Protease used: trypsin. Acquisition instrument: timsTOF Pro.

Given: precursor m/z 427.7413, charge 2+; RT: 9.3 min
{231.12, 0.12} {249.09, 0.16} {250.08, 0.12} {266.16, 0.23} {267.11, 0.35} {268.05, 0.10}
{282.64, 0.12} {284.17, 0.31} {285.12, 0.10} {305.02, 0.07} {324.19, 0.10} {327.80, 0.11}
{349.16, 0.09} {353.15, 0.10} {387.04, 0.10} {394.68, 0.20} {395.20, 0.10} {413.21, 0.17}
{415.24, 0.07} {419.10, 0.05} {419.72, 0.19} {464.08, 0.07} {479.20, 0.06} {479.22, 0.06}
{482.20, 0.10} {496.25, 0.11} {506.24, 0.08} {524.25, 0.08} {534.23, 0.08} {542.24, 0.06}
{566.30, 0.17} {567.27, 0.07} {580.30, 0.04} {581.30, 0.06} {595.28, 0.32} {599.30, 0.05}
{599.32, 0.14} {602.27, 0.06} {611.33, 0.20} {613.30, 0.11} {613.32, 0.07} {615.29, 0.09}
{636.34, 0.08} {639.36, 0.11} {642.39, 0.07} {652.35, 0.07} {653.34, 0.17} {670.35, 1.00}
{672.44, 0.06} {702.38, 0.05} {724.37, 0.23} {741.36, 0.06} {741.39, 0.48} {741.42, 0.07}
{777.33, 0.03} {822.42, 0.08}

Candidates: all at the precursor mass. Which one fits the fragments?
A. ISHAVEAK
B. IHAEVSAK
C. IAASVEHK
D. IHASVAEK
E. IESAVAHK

C, i.e. IAASVEHK. In terms of matched b and y ions, the counts are 1 for A, 1 for B, 5 for C, 1 for D and 2 for E.

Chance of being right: 99%
Fragment ions: 266.16 is y2-H2O | 284.17 is y2 | 395.20 is y3-H2O | 413.21 is y3 | 581.30 is y5-H2O | 599.32 is y5 | 652.35 is y6-H2O | 670.35 is y6 | 724.37 is y7-NH3 | 741.39 is y7